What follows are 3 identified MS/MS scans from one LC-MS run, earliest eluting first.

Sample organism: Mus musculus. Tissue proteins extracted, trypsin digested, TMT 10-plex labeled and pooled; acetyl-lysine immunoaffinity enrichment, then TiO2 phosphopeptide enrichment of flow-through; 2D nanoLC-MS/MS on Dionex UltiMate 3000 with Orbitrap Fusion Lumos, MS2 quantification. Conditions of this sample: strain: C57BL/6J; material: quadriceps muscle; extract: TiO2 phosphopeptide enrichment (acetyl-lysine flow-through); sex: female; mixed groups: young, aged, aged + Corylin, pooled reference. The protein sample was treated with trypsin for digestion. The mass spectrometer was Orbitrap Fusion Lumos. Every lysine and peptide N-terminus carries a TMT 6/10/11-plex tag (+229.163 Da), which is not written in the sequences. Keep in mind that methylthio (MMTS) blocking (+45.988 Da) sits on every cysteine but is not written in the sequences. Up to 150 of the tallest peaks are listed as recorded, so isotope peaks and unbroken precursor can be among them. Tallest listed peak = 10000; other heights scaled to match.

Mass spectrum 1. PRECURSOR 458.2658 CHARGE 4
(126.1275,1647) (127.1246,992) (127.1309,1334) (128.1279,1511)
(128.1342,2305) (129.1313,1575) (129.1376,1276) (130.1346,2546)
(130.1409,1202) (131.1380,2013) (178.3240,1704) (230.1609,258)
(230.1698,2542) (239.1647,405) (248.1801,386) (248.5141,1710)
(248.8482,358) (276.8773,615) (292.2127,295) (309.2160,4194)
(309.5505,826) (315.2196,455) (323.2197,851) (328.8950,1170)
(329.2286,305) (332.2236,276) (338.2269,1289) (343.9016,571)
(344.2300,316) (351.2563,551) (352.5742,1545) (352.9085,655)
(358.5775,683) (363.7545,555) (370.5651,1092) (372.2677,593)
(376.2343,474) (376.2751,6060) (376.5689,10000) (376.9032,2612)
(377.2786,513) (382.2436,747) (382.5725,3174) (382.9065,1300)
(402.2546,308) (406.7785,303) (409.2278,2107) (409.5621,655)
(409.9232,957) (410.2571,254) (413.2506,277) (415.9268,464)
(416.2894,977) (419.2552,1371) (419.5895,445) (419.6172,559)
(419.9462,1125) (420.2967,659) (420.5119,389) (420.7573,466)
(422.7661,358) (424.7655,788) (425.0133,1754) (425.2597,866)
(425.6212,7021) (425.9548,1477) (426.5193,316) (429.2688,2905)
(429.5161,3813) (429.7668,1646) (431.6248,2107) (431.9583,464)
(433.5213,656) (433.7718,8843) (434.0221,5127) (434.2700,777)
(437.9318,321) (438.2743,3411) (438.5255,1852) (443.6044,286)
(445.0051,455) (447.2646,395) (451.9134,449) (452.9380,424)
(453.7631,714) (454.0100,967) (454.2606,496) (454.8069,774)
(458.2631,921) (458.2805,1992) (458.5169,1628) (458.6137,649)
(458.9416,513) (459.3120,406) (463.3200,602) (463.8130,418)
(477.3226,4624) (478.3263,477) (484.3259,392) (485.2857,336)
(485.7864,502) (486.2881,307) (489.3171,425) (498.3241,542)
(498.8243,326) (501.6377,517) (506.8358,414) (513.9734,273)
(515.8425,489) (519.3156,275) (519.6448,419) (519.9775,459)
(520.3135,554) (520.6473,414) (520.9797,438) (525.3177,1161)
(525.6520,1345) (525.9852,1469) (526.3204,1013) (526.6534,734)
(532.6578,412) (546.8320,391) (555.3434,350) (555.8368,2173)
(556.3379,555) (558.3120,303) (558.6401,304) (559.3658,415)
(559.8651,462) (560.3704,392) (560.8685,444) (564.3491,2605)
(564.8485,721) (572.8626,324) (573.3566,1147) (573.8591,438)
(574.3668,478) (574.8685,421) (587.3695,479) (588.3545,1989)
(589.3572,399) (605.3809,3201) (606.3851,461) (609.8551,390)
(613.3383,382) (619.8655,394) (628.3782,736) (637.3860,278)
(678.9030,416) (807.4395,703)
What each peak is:
ion	m/z
y1 +K	376.2751
y2 +T	477.3226
y2++	239.1647
y3 +Q	605.3809
y5 +SD	807.4395
b2++ +KR	372.2677
b2+++	248.5141
b6++	613.3383
b6+++	409.2278
b7+++ +Q	451.9134
y2-H2O	459.3120
y2-H2O++	230.1609
y3-H2O	587.3695
y3-NH3	588.3545
b2-NH3++	363.7545
b3-NH3++	420.2967
b4-H3PO4++	463.3200
b5-H3PO4++	506.8358
b6-H3PO4++	564.3491
b7-H3PO4++	628.3782
b8-H3PO4++	678.9030
prec-H3PO4++++	433.7718
prec-H2O++++	453.7631
prec-NH3++++	454.0100
prec++++	458.2631
whole tag	230.1698
reporter ion	126.1275
reporter ion	127.1246
reporter ion	127.1309
reporter ion	128.1279
reporter ion	128.1342
reporter ion	129.1313
reporter ion	129.1376
reporter ion	130.1346
reporter ion	130.1409
reporter ion	131.1380
b2+++ M+1	248.8482
y1 M+1	377.2786
b6+++ M+1	409.5621
prec-H3PO4++++ M+1	434.0221
prec-H3PO4++++ M+2	434.2700
prec-NH3++++ M+1	454.2606
prec++++ M+1	458.5169
y2 M+1	478.3263
b6-H3PO4++ M+1	564.8485
y3-NH3 M+1	589.3572
y3 M+1	606.3851
ID: KRLS[Phospho]SDQTK
Probability correct: 0.98
Could also be: -

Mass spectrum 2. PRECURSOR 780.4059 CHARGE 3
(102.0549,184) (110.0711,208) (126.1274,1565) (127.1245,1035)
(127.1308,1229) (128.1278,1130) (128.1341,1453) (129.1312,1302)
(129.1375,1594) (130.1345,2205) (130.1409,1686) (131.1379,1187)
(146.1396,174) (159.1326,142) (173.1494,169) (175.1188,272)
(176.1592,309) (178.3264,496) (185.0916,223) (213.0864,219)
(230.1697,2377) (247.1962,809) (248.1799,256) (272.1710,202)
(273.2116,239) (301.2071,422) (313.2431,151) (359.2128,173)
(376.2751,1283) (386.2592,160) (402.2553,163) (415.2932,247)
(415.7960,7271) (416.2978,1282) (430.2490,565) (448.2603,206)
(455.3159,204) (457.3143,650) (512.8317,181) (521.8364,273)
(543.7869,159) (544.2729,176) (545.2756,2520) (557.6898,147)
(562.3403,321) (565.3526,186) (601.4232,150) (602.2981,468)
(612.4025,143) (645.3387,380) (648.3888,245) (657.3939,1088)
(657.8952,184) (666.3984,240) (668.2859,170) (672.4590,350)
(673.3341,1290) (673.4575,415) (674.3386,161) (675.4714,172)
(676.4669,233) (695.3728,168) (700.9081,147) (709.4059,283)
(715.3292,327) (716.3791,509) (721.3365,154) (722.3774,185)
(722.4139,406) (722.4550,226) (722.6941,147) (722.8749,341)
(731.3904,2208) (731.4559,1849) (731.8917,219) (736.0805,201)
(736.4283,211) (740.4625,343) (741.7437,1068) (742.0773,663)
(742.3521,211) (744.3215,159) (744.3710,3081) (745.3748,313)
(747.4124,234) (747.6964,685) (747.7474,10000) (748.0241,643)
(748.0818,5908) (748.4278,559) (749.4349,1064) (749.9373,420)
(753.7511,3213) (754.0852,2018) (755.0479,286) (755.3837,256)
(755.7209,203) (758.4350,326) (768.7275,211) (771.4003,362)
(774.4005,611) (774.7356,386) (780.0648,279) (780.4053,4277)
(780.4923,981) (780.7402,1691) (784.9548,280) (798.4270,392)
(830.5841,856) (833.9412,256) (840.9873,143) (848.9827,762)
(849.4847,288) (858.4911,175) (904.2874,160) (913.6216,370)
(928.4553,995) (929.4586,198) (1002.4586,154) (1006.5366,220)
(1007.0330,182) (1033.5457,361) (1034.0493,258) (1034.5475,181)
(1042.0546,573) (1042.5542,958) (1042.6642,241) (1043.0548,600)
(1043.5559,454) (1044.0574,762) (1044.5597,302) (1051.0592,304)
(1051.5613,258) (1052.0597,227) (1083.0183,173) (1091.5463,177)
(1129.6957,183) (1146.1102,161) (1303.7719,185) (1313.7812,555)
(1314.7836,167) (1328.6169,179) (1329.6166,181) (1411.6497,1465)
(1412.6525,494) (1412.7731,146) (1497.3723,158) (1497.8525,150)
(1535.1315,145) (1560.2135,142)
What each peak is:
ion	m/z
y1 +K	376.2751
y3 +PK	830.5841
y3++	415.7960
y10++	798.4270
y11++ +A	833.9412
b1 +A	301.2071
b2 +E	430.2490
b3 +D	545.2756
b4 +G	602.2981
b5 +A	673.3341
b6 +A	744.3710
b8 +PS	928.4553
b12	1328.6169
y4-H3PO4	913.6216
y4-H3PO4++	457.3143
y5-H3PO4	1042.6642
y5-H3PO4++	521.8364
y6-H3PO4	1129.6957
y6-H3PO4++	565.3526
y8-H3PO4	1313.7812
y8-H3PO4++	657.3939
y9-H3PO4++	700.9081
y10-H3PO4	1497.8525
y10-H3PO4++	749.4349
y11-H3PO4++	784.9548
y13-H3PO4++	848.9827
b13-H3PO4	1411.6497
a1	273.2116
a2	402.2553
a5	645.3387
a6	716.3791
prec-H3PO4+++	747.7474
prec-H2O+++	774.4005
prec+++	780.4053
internal-PS	185.0916
internal-PK	455.3159
immonium E	102.0549
whole tag	230.1697
reporter ion	126.1274
reporter ion	127.1245
reporter ion	127.1308
reporter ion	128.1278
reporter ion	128.1341
reporter ion	129.1312
reporter ion	129.1375
reporter ion	130.1345
reporter ion	130.1409
reporter ion	131.1379
y3++ M+1	416.2978
y8-H3PO4++ M+1	657.8952
b5 M+1	674.3386
b6 M+1	745.3748
prec-H3PO4+++ M+1	748.0818
y10-H3PO4++ M+1	749.9373
prec-H2O+++ M+1	774.7356
prec+++ M+1	780.7402
y13-H3PO4++ M+1	849.4847
b8 M+1	929.4586
y8-H3PO4 M+1	1314.7836
b12 M+1	1329.6166
b13-H3PO4 M+1	1412.6525
ID: AEDGAAPSPSSET[Phospho]PKK
Probability correct: 0.99
Could also be: -

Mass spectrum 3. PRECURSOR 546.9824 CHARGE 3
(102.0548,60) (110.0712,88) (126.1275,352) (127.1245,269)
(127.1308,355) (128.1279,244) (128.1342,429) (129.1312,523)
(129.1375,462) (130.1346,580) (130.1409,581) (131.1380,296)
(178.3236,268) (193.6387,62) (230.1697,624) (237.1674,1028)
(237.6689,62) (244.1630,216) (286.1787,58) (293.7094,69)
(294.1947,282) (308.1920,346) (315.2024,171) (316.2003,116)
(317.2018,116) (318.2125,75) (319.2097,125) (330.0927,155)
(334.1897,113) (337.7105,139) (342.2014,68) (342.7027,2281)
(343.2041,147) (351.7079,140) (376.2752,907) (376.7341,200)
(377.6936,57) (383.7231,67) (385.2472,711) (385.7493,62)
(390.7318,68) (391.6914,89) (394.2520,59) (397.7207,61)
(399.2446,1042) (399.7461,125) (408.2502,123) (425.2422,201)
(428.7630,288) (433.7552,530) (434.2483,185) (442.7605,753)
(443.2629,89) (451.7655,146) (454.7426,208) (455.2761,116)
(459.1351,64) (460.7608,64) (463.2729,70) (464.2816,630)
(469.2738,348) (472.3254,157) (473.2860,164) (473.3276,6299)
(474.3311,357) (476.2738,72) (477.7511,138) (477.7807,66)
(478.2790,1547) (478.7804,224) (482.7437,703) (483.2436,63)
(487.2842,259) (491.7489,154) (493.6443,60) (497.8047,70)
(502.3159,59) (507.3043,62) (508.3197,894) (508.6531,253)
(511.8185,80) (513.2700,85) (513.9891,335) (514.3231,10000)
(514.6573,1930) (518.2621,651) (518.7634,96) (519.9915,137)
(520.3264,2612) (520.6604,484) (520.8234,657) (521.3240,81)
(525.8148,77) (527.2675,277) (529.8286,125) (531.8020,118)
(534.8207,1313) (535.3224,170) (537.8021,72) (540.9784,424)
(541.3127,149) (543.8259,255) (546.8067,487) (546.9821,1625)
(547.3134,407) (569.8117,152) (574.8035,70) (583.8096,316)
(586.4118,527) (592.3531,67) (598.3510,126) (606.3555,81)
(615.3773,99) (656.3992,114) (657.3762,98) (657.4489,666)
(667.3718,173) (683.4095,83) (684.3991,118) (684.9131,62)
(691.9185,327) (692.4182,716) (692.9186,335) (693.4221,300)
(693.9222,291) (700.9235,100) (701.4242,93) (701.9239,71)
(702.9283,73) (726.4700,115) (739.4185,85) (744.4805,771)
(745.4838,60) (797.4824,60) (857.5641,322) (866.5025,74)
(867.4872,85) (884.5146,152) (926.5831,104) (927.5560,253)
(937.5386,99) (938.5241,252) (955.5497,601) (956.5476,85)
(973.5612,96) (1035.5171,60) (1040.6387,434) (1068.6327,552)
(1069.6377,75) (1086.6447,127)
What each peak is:
ion	m/z
y1 +K	376.2752
y2 +P	473.3276
y2++	237.1674
y3 +L	586.4118
y3++	293.7094
y4 +A	657.4489
y5 +S	744.4805
y6 +L	857.5641
b1++ +R	193.6387
b2++ +T	244.1630
b3 +Q	615.3773
b3++	308.1920
b4++ +S[Phospho]	391.6914
b6++ +LS	491.7489
b7++ +A	527.2675
b8++ +L	583.8096
y5-H2O	726.4700
y7-H3PO4	926.5831
b3-NH3	598.3510
b4-H3PO4	684.3991
b4-H3PO4++	342.7027
b5-H3PO4	797.4824
b5-H3PO4++	399.2446
b6-H3PO4	884.5146
b6-H3PO4++	442.7605
b6-H2O++	482.7437
b7-H3PO4	955.5497
b7-H2O	1035.5171
b7-H3PO4++	478.2790
b7-H2O++	518.2621
b8-H3PO4	1068.6327
b8-H3PO4++	534.8207
b8-H2O++	574.8035
prec-H3PO4+++	514.3231
prec-H2O+++	540.9784
prec+++	546.9821
internal-LSAL	385.2472
whole tag	230.1697
reporter ion	126.1275
reporter ion	127.1245
reporter ion	127.1308
reporter ion	128.1279
reporter ion	128.1342
reporter ion	129.1312
reporter ion	129.1375
reporter ion	130.1346
reporter ion	130.1409
reporter ion	131.1380
y2++ M+1	237.6689
b4-H3PO4++ M+1	343.2041
b5-H3PO4++ M+1	399.7461
b6-H3PO4++ M+1	443.2629
y2 M+1	474.3311
b7-H3PO4++ M+1	478.7804
b6-H2O++ M+1	483.2436
prec-H3PO4+++ M+1	514.6573
b7-H2O++ M+1	518.7634
b8-H3PO4++ M+1	535.3224
prec-H2O+++ M+1	541.3127
prec+++ M+1	547.3134
y5 M+1	745.4838
b7-H3PO4 M+1	956.5476
b8-H3PO4 M+1	1069.6377
ID: RTQS[Phospho]LSALPK
Probability correct: 0.99
Could also be: -